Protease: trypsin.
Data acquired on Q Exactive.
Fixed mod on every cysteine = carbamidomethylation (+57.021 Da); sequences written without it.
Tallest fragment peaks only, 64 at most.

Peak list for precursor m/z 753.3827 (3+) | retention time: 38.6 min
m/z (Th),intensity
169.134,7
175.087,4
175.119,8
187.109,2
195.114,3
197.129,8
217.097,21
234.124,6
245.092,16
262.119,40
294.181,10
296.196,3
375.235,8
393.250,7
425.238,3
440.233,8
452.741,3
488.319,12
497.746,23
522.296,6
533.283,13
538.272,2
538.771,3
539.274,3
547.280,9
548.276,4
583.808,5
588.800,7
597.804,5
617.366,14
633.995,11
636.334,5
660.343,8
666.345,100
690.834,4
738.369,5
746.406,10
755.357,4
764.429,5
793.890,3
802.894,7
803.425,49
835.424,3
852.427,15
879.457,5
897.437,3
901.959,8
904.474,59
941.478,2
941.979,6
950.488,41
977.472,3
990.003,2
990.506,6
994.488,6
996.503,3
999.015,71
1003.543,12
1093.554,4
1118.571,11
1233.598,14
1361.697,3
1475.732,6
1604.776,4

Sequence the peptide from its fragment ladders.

Precursor m/z = 753.3827, charge = 3+, neutral mass = 2257.126 Da.

Beginning at water plus a proton (19.018), read the y ions from the C-terminus:
y1 175.119: +156.101 = R
y3 375.235: +200.116 = a gap that may be L/I + S, or T + V (this step gives no order)
y4 488.319: +113.084 = L/I
y5 617.366: +129.047 = E
y6 746.406: +129.040 = E
y7 803.425: +57.019 = G
y8 904.474: +101.049 = T
y9 1003.543: +99.069 = V
y10 1118.571: +115.028 = D
y11 1233.598: +115.027 = D
y12 1361.697: +128.099 = K
y13 1475.732: +114.035 = N
y14 1604.776: +129.044 = E
Mass difference, last y ion to MH+: 653.36 = an open gap

Sequence with mass gaps: <653.36>ENKDDVTGEEL<200.116>R. Read L as L or I.

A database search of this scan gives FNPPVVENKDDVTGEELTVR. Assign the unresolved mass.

Gap 653.36 -> FNPPVV (653.354)
Gap 200.116 -> TV (200.116)
The peptide's calculated mass is 2257.123 Da.

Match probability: 99%
Peak identities: [(175.119, "y1 +R"), (375.235, "y3 +TV"), (488.319, "y4 +L"), (617.366, "y5 +E"), (746.406, "y6 +E"), (803.425, "y7 +G"), (904.474, "y8 +T"), (452.741, "y8++"), (1003.543, "y9 +V"), (1118.571, "y10 +D"), (1233.598, "y11 +D"), (1361.697, "y12 +K"), (1475.732, "y13 +N"), (738.369, "y13++"), (1604.776, "y14 +E"), (802.894, "y14++"), (852.427, "y15++ +V"), (901.959, "y16++ +V"), (950.488, "y17++ +P"), (633.995, "y17+++"), (999.015, "y18++ +P"), (666.345, "y18+++"), (262.119, "b2 +FN"), (793.890, "y14-H2O++"), (941.478, "y17-H2O++"), (941.979, "y17-NH3++"), (990.003, "y18-H2O++"), (990.506, "y18-NH3++"), (245.092, "b2-NH3"), (538.272, "b5-NH3"), (234.124, "a2"), (169.134, "int. PV-CO"), (195.114, "int. PP"), (197.129, "int. PV"), (294.181, "int. PPV"), (296.196, "int. PVV"), (393.250, "int. PPVV"), (425.238, "int. PVVE"), (522.296, "int. PPVVE"), (636.334, "int. PPVVEN")]